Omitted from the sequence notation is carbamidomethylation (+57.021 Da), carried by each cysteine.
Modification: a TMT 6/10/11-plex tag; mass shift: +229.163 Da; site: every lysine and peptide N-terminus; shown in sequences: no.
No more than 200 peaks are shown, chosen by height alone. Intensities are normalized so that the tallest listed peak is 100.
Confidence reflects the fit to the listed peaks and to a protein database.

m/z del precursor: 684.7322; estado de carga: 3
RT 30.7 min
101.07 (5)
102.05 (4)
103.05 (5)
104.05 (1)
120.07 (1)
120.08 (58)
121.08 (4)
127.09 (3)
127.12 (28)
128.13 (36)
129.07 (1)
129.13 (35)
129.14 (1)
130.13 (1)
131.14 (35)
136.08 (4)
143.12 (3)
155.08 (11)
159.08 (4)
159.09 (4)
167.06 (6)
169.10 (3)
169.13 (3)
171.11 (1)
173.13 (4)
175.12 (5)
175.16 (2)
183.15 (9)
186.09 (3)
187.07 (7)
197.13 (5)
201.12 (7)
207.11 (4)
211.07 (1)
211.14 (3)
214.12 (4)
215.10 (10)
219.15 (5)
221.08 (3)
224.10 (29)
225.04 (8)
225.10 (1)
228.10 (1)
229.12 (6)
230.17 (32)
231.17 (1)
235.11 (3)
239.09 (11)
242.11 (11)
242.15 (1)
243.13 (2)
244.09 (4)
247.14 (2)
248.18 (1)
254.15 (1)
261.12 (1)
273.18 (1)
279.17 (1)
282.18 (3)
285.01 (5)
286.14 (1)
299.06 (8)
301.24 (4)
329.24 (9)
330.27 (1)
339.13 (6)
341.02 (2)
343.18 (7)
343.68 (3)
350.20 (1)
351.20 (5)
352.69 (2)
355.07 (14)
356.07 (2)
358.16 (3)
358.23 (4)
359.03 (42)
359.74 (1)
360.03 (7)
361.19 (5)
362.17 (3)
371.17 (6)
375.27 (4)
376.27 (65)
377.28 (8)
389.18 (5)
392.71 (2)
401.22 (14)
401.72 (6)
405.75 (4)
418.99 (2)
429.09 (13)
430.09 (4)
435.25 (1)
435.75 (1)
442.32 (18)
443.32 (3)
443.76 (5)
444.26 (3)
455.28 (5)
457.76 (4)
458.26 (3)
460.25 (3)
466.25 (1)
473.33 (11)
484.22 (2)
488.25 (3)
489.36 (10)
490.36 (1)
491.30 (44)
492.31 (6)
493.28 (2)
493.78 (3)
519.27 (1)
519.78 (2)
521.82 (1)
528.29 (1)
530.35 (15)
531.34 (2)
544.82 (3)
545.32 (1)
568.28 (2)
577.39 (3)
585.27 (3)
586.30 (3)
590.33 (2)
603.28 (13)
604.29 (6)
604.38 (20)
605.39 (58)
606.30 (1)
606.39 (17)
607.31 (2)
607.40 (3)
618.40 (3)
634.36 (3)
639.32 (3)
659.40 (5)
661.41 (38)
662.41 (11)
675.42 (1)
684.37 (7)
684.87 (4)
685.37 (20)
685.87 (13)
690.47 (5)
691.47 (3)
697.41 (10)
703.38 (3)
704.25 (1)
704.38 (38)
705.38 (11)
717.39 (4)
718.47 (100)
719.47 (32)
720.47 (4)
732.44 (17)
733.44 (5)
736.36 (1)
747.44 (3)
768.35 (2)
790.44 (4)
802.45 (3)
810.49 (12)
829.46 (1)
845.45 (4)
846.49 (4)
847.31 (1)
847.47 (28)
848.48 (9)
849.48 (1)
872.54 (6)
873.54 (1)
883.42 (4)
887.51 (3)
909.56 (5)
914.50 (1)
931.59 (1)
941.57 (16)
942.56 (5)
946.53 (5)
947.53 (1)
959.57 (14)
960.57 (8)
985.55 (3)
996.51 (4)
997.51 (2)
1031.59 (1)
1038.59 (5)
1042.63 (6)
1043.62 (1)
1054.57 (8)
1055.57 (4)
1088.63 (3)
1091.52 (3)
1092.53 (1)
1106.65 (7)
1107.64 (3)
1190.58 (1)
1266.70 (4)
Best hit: VIYIPGSFVDAGLDK
ID confidence: 0.99
Alternatives: none
Modifications: only the fixed ones; Chemical formula: C91[13C]8H156N18[15N]2O26; Theoretical neutral mass: 2051.1709 Da; Mass error: +1.9 ppm; Share of listed intensity explained: 62%; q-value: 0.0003; Order not shown by the fragments: P5-G6
Annotation: 718.47 [b4]; 376.27 [y1]; 605.39 [b3]; 120.08 [immonium F]; 491.30 [y2]; 661.41 [y4]; 128.13 [reporter]; 129.13 [reporter]; 131.14 [reporter]; 230.17 [tag ion]; 719.47 [b4 iso1]; 224.10 [internal-PGS-H2O]; 847.47 [y6]; 127.12 [reporter]; 604.38 [y3]; 442.32 [b2]; 732.44 [y5]; 606.39 [b3 iso1]; 941.57 [b7-H2O]; 959.57 [b7]; 603.28 [internal-PGSFVD]; 242.11 [internal-PGS]; 662.41 [y4 iso1]; 155.08 [internal-PG]; 215.10 [internal-VD]; 848.48 [y6 iso1]; 183.15 [internal-IP-CO]; 329.24 [b1]; 377.28 [y1 iso1]; 187.07 [internal-DA]; 201.12 [internal-LD-CO]; 1106.65 [b8]; 492.31 [y2 iso1]; 872.54 [b6]; 229.12 [internal-LD]; 101.07 [internal-AG-CO]; 690.47 [a4]; 389.18 [internal-PGSF]; 942.56 [b7-H2O iso1]; 733.44 [y5 iso1]; 946.53 [y7]; 219.15 [internal-FV-CO]; 720.47 [b4 iso2]; 244.09 [internal-DAG]; 159.08 [internal-DA-CO]; 121.08 [immonium F iso1]; 301.24 [a1]; 136.08 [immonium Y]; 207.11 [internal-SF-CO]; 127.09 [internal-PG-CO]; 211.14 [internal-IP]; 488.25 [internal-PGSFV]; 143.12 [internal-GL-CO]; 577.39 [a3]; 1088.63 [b8-H2O]; 607.40 [b3 iso2]; 362.17 [internal-FVD]; 443.32 [b2 iso1]; 691.47 [a4 iso1]; 235.11 [internal-SF]; 247.14 [internal-FV]; 129.14 [reporter]; 130.13 [reporter]; 849.48 [y6 iso2]; 242.15 [internal-AGL]; 286.14 [internal-VDA]; 225.10 [internal-PGS-H2O iso1]; 829.46 [y6-H2O]; 231.17 [tag ion iso1]; 129.07 [internal-AG]; 171.11 [internal-GL]

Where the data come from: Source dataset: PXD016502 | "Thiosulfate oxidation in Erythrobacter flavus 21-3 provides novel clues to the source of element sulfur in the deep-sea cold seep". The specimen is from Qipengyuania flava. Experimental condition: strain: 21-3; genome: CP032228; material: cells; genotype: wild type; medium: 2216E marine broth in artificial seawater. The protease used was trypsin. Peptides were fragmented with HCD and the spectra were recorded on Q Exactive Plus.